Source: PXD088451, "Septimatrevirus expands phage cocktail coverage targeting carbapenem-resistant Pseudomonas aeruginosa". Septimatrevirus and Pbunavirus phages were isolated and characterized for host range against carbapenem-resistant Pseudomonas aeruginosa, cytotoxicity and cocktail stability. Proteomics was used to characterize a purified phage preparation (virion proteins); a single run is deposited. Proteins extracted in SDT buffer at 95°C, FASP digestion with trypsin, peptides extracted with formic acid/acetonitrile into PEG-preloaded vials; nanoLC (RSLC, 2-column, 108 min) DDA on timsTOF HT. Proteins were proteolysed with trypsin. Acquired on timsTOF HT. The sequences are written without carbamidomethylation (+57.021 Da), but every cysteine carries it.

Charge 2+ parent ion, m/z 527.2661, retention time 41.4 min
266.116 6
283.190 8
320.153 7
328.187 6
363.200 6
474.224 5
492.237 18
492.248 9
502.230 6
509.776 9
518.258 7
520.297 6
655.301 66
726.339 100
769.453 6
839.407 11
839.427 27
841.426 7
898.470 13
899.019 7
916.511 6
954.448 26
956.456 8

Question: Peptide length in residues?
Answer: 9 residues in total.

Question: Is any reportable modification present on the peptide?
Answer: No reportable modification.

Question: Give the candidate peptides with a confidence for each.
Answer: VDLAYETSR
Certainty: 0.99

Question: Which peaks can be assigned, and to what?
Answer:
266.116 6 ?
283.190 8 ?
320.153 7 ?
328.187 6 b3
363.200 6 y3
474.224 5 y4-H2O
492.237 18 y4
492.248 9 ?
502.230 6 ?
509.776 9 ?
518.258 7 parent-H2O++
520.297 6 ?
655.301 66 y5
726.339 100 y6
769.453 6 ?
839.407 11 ?
839.427 27 y7
841.426 7 ?
898.470 13 ?
899.019 7 ?
916.511 6 ?
954.448 26 y8
956.456 8 ?

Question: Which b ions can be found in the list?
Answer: b3.